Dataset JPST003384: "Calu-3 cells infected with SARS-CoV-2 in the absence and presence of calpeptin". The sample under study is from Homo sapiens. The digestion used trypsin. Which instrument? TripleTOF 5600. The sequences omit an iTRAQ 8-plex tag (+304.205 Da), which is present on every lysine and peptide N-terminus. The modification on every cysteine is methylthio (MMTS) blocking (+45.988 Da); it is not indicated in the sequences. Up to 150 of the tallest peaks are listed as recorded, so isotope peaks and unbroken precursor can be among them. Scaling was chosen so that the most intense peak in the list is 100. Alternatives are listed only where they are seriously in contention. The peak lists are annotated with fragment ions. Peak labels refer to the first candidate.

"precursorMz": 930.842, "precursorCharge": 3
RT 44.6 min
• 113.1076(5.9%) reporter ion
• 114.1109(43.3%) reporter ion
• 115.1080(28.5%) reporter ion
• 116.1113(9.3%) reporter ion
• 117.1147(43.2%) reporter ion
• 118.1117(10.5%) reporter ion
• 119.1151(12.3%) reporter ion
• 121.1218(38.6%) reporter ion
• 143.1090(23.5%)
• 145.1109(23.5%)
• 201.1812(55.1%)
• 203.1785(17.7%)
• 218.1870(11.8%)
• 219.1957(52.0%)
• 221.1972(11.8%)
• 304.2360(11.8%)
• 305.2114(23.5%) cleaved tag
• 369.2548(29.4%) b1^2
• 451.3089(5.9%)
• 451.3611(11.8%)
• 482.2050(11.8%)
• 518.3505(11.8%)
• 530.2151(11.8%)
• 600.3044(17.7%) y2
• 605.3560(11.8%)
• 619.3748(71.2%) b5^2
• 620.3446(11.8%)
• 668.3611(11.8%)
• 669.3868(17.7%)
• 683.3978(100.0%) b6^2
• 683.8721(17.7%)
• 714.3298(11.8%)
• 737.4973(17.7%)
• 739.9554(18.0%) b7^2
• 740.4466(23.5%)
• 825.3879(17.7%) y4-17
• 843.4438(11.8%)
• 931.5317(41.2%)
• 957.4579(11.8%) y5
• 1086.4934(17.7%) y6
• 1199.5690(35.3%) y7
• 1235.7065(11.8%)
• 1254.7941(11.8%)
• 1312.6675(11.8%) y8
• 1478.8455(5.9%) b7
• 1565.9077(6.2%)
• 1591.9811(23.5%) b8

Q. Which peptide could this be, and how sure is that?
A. KLEEEQIILEDQNCK
Estimated probability: 0.99
Next best: -